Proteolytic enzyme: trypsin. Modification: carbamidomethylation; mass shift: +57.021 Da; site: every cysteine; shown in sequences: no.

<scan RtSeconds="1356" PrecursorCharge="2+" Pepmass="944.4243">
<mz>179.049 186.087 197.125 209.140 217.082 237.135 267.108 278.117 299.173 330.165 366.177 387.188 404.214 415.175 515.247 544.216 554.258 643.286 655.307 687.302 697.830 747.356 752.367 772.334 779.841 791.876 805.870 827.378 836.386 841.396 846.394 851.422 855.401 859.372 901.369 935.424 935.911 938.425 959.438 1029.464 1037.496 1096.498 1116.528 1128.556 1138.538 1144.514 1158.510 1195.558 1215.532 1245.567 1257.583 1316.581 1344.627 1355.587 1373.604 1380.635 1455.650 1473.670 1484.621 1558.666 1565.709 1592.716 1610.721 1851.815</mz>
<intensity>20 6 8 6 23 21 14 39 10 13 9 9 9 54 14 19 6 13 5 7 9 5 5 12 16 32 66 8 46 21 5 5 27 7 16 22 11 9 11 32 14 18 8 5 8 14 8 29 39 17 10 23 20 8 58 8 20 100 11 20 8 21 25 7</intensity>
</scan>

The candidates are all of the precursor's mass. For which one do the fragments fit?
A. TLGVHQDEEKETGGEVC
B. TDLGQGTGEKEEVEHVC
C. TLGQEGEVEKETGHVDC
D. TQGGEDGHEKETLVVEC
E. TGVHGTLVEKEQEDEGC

TDLGQGTGEKEEVEHVC, labeled B. b and y ion matches: 5 for A, 28 for B, 2 for C, 2 for D and 2 for E.

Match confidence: 99%
Fragment assignments:
179.049,y1
186.087,internal GQ
209.140,internal HV-CO
217.082,b2
237.135,internal HV
267.108,internal EH
278.117,y2
299.173,internal LGQ
330.165,b3
366.177,internal VEH
387.188,b4
415.175,y3
515.247,b5
544.216,y4
554.258,b6-H2O
643.286,y5
655.307,b7-H2O
687.302,y12²⁺
772.334,y6
779.841,y14²⁺
805.870,b15²⁺
827.378,y15-H2O²⁺
836.386,y15²⁺
846.394,b16-H2O²⁺
855.401,b16²⁺
859.372,b9
901.369,y7
935.424,precursor-H2O²⁺
935.911,precursor-NH3²⁺
1029.464,y8
1116.528,b11
1158.510,y9
1215.532,y10
1245.567,b12
1316.581,y11
1344.627,b13
1355.587,y12-H2O
1373.604,y12
1455.650,b14-H2O
1473.670,b14
1484.621,y13-NH3
1558.666,y14
1592.716,b15-H2O
1610.721,b15